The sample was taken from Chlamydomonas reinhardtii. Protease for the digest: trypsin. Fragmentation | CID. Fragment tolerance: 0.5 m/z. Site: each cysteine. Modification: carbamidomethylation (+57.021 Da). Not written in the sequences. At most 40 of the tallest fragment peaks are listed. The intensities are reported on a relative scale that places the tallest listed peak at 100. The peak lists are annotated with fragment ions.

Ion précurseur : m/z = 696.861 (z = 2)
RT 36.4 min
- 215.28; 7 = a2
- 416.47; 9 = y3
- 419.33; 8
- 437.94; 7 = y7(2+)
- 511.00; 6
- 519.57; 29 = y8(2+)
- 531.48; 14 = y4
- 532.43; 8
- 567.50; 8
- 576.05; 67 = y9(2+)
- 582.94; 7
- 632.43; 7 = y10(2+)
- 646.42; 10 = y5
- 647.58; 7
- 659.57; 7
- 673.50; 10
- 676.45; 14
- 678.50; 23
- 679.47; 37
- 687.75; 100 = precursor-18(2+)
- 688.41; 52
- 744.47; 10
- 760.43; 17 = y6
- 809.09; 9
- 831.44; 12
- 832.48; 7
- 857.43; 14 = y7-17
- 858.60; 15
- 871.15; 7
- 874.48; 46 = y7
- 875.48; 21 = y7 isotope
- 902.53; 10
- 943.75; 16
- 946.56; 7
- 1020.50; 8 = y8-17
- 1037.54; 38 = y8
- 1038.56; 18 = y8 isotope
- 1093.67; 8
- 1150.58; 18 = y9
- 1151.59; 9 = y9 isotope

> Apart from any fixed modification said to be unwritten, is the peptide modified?
None.

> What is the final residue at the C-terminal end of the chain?
R, that is, arginine.

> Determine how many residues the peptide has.
Peptide length = 11 residues.

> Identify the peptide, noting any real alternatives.
1. EILYNNDDLKR [99%]

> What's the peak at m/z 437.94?
m/z 437.94 represents y7(2+), namely the last 7 residues (NNDDLKR), charge 2+.